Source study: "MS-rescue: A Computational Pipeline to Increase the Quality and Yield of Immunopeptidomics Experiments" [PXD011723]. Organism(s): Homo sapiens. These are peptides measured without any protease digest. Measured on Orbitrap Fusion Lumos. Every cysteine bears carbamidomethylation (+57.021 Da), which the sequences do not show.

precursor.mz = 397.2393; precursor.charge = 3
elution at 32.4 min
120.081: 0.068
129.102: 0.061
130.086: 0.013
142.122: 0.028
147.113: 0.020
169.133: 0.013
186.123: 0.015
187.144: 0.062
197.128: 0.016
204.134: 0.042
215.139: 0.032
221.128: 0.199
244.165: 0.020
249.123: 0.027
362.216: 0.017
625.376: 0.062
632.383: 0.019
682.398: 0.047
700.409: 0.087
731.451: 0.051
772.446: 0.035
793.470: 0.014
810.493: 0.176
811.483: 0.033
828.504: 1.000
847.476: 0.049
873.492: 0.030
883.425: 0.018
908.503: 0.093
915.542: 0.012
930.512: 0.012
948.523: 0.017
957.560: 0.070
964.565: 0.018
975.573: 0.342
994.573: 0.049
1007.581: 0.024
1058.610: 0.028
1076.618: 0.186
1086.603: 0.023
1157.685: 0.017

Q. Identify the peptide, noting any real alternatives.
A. {"ITFPVRSGKGK": "99%"}

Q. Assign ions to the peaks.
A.
mz,ion
120.081,imm(F)
129.102,y1-H2O
130.086,y1-NH3
147.113,y1
186.123,y2-H2O
187.144,a2
197.128,b2-H2O
204.134,y2
215.139,b2
221.128,int TF-CO
249.123,int TF
625.376,int PVRSGK
632.383,y6
731.451,y7
810.493,y8-H2O
811.483,y8-NH3
828.504,y8
957.560,y9-H2O
975.573,y9
1058.610,y10-H2O
1076.618,y10